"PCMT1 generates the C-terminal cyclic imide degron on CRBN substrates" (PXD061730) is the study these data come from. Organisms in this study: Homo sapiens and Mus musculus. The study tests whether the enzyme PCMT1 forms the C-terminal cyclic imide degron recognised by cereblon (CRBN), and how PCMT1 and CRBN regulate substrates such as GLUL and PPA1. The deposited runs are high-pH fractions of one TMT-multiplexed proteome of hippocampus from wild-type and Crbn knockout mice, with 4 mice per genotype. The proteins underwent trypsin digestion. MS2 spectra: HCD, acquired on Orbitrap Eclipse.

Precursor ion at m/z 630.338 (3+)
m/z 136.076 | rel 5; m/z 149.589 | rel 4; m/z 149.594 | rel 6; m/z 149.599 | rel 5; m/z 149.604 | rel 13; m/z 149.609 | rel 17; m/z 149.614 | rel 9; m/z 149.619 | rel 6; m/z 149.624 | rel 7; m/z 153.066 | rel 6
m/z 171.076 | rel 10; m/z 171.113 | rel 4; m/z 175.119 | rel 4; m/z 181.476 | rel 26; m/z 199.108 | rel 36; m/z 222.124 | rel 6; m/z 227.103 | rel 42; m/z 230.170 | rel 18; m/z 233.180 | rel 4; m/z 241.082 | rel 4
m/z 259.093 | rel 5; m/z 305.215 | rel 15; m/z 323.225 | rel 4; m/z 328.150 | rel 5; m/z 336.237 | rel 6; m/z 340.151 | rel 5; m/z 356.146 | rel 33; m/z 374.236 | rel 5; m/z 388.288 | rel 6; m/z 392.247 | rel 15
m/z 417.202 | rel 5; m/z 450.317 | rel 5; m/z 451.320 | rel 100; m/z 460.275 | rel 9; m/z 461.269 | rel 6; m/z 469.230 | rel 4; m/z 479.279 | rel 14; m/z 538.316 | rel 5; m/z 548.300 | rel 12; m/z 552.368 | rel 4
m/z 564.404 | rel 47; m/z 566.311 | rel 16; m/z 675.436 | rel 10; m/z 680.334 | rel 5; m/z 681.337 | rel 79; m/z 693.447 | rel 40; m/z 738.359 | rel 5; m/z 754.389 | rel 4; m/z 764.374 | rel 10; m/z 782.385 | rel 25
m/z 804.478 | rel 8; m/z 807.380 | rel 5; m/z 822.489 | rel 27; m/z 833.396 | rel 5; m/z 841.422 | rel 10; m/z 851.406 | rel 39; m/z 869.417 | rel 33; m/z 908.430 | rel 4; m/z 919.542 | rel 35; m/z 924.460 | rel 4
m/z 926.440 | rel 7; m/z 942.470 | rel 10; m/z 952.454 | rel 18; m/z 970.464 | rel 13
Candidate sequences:
* [+304.2071]-SSSDTSTPEELK[+304.2071]	99%
Modifications: a TMTpro tag on the N-terminus and a TMTpro tag on K12
Molecular formula: C67[13C]14H135N15[15N]4O31
Calculated monoisotopic mass: 1887.9922 Da
Matched intensity: 77%
Backbone bonds with an ion: 11 of 11
Order not fixed by the main ion series: none
Assigned peaks:
mz,ion
171.113,int(TP-CO)
199.108,int(TP)
227.103,int(PE)
241.082,int(EE-H2O)
259.093,int(EE)
305.215,cleaved tag
328.150,int(TPE)
356.146,int(PEE)
392.247,b1
451.320,y1
460.275,y5++
461.269,b2-H2O
469.230,int(PEEL)
479.279,b2
538.316,a3
548.300,b3-H2O
564.404,y2
566.311,b3
675.436,y3-H2O
681.337,b4
693.447,y3
754.389,a5
764.374,b5-H2O
782.385,b5
804.478,y4-H2O
822.489,y4
841.422,a6
851.406,b6-H2O
869.417,b6
919.542,y5
942.470,a7
952.454,b7-H2O
970.464,b7